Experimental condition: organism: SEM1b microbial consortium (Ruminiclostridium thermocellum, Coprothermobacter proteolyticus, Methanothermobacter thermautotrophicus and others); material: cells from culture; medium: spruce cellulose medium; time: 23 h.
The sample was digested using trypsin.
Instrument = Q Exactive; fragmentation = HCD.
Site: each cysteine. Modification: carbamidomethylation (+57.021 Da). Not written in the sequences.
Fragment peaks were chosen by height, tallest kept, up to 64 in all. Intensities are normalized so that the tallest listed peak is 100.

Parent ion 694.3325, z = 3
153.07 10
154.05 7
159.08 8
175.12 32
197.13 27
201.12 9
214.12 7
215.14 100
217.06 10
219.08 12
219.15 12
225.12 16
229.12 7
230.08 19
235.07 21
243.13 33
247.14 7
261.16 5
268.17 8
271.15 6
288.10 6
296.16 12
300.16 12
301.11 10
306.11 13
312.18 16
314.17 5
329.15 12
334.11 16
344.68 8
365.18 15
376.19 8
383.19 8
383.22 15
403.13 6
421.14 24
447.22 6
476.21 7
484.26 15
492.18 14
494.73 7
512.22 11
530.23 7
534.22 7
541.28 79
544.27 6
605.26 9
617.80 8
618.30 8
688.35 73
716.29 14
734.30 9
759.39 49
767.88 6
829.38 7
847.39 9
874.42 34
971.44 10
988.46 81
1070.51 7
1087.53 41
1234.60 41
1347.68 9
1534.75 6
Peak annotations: y1 (175.12), y2 (312.18), y3 (383.22), y4 (484.26), y5 (541.28), y5^2 (271.15), y6 (688.35), y6^2 (344.68), y7 (759.39), y8 (874.42), y9 (988.46), y9^2 (494.73), y10 (1087.53), y10^2 (544.27), y11 (1234.60), y11^2 (617.80), y12 (1347.68), b2 (243.13), b3 (314.17), b7 (734.30), b8 (847.39), y9-NH3 (971.44), y10-NH3 (1070.51), b2-H2O (225.12), b3-H2O (296.16), b4-H2O (383.19), b5-H2O (530.23), b7-H2O (716.29), b8-H2O (829.38), a2 (215.14), int AS (159.08), int DI-CO (201.12), int VN (214.12), int SM[Oxidation]-H2O (217.06), int M[Oxidation]A (219.08), int FV-CO (219.15), int DI (229.12), int ND (230.08), int SM[Oxidation] (235.07), int FV (247.14), int IF (261.16), int ASM[Oxidation]-H2O (288.10), int ADI (300.16), int NDA (301.11), int ASM[Oxidation] (306.11), int VND (329.15), int M[Oxidation]AD (334.11), int DIF (376.19), int SM[Oxidation]AD (421.14), int ADIF (447.22), int FVND (476.21), y11^2 iso1 (618.30)
Peptide: ELASM[Oxidation]ADIFVNDAFGTAHR (99%)
Modifications: oxidation on M5
Molecular formula: C90H137N25O30S
Calculated monoisotopic mass: 2079.9684 Da
Precursor mass error: +3.5 ppm
Protein: Phosphoglycerate kinase (pgk, L7VTZ3)
Location: 137-155
Species: Thermoclostridium stercorarium
Observed mass: 2079.976 Da